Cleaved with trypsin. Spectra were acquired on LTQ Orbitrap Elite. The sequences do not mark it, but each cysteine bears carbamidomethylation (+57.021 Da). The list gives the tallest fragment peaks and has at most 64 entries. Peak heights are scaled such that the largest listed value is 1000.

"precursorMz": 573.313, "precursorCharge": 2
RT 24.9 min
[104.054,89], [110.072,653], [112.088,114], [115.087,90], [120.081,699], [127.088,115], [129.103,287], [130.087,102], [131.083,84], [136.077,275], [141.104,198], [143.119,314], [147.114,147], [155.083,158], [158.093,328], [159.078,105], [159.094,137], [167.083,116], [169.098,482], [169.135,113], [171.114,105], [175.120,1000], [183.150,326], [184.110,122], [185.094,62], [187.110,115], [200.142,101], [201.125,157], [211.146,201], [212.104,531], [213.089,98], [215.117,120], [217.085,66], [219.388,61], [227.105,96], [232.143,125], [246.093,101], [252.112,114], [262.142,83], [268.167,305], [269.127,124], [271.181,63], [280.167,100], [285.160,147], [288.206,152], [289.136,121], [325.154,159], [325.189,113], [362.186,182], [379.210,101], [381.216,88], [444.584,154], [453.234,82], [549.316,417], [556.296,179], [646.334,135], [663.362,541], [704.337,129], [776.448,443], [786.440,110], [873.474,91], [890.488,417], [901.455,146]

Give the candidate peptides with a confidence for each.
1. TGPNLNGLFGR: 0.99

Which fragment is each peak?
y1 = 175.120 | y2 = 232.143 | y3 = 379.210 | y5 = 549.316 | y6 = 663.362 | y7 = 776.448 | y8 = 890.488 | b2 = 159.078 | y1-NH3 = 158.093 | y2-NH3 = 215.117 | y3-NH3 = 362.186 | y6-NH3 = 646.334 | y8-NH3 = 873.474 | a2 = 131.083 | int GPN = 269.127 | int LNG = 285.160 | int PNL = 325.189 | imm R-NH3 = 112.088 | imm F = 120.081

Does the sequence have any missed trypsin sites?
None.

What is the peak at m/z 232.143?
Peak at m/z 232.143, assigned y2: the last 2 residues (GR), charge 1+.